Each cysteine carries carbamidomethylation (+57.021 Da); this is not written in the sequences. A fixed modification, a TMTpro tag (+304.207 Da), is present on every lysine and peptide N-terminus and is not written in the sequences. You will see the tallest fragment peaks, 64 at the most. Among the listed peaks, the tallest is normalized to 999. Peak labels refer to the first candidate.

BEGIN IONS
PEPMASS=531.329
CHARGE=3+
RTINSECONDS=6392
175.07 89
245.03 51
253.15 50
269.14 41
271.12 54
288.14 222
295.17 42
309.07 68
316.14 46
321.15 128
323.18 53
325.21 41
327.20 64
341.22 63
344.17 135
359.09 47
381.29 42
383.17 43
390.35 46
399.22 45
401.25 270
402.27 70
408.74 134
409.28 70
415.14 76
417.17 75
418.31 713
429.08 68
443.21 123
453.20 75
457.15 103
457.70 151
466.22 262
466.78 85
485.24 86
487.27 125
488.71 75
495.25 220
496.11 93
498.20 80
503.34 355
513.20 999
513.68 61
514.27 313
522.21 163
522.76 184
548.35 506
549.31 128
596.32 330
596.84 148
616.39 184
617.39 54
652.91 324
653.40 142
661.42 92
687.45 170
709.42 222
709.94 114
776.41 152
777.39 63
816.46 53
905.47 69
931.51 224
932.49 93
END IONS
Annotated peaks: 175.07 y1 +R, 288.14 y2 +L, 401.25 y3 +L, 548.35 y4 +F, 661.42 y5 +L, 776.41 y6 +D, 905.47 y7 +E, 453.20 y7++, 488.71 y8++ +A, 503.34 b2 +VV, 616.39 b3 +L, 687.45 b4 +A, 816.46 b5 +E, 408.74 b5++, 931.51 b6 +D, 466.22 b6++, 522.76 b7++ +L, 596.32 b8++ +F, 652.91 b9++ +L, 709.42 b10++ +L, 271.12 y2-NH3, 485.24 b2-H2O, 402.27 y3 isotope, 549.31 y4 isotope, 617.39 b3 isotope, 777.39 y6 isotope, 932.49 b6 isotope
Ranking:
1) VVLAEDLFLLR (prob. 0.99)
PTMs: only the fixed ones
Elemental formula: C69[13C]7H127N15[15N]2O19
Monoisotopic mass: 1590.9670 Da
Cleavages seen: 9 of 10
Organism: Streptomyces formicae
Precursor neutral mass: 1590.965 Da
Order taken from the database: V1-V2

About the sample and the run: The sample was taken from Streptomyces formicae. Sample conditions: material: whole-cell biomass; medium: SFM agar; time: 5 days growth. Enzymatic digestion was performed using trypsin. Mass spectrometer Orbitrap Eclipse, fragmentation CID. Expect fragment mass errors of up to 0.5 m/z.